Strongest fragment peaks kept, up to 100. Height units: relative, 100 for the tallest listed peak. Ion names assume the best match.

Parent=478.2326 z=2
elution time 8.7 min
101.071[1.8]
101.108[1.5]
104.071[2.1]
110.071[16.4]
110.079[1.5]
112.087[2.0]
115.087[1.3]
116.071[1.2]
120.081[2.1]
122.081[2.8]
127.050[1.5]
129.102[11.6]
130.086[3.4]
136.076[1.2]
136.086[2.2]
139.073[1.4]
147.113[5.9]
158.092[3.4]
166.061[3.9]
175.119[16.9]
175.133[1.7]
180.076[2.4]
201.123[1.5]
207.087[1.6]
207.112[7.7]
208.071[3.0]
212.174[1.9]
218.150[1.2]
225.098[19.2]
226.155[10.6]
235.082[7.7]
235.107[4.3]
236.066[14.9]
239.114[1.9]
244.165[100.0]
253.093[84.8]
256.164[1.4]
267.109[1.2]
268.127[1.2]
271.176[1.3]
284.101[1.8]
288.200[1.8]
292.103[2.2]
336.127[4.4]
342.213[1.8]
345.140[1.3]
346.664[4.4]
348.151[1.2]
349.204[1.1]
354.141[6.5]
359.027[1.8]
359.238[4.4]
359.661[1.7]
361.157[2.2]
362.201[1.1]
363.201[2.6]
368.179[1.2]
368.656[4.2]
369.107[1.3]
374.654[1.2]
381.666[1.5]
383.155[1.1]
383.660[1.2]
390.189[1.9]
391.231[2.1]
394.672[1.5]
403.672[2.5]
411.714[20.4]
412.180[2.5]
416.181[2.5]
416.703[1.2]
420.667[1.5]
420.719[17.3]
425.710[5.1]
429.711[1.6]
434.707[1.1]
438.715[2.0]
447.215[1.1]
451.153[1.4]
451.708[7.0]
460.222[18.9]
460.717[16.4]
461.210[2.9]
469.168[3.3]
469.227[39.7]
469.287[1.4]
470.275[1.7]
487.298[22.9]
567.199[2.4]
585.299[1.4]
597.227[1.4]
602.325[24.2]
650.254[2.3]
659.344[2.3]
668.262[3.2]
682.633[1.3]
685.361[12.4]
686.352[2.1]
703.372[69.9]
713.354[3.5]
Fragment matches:
  101.071 imm(Q)
  110.071 imm(H)
  112.087 imm(R-NH3)
  158.092 y1-NH3
  175.119 y1
  225.098 a2
  235.082 b2-H2O
  239.114 int(HT)
  253.093 b2
  271.176 y2-NH3
  288.200 y2
  336.127 b3-H2O
  342.213 y3-NH3
  345.140 int(TDQ)
  354.141 b3
  359.238 y3
  411.714 y7-H2O 2+
  420.719 y7 2+
  451.153 b4-H2O
  469.168 b4
  469.227 precursor-H2O 2+
  469.287 y4-H2O
  470.275 y4-NH3
  487.298 y4
  585.299 y5-NH3
  597.227 b5
  602.325 y5
  650.254 b6-H2O
  668.262 b6
  685.361 y6-H2O
  686.352 y6-NH3
  703.372 y6
Proposed sequence: DHTDQALR
Conf.: almost certain, 99%
Theoretical neutral mass: 954.4519 Da
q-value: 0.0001
Source protein: Pentacotripeptide-repeat region of PRORP domain-containing protein (AXG93_731s1110, A0A176VNS6)
Protein's organism: Marchantia polymorpha
Observed mass: 954.451 Da
Residues whose order the peaks leave open: none

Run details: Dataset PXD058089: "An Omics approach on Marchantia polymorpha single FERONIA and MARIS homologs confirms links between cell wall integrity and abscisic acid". The analysed material came from Marchantia polymorpha. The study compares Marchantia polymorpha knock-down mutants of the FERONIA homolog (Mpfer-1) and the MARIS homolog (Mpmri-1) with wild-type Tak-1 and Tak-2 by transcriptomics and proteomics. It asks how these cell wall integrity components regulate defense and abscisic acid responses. The sample: run type: fraction series; material: thallus with rhizoids; pooled conditions: Tak-1, Tak-2, Mpfer-1, Mpmri-1; extract: strong cation exchange fractionation; fraction: SCX fraction 6. Digest: trypsin. Mass spectrometer: Q Exactive Plus. Fragmentation method: HCD.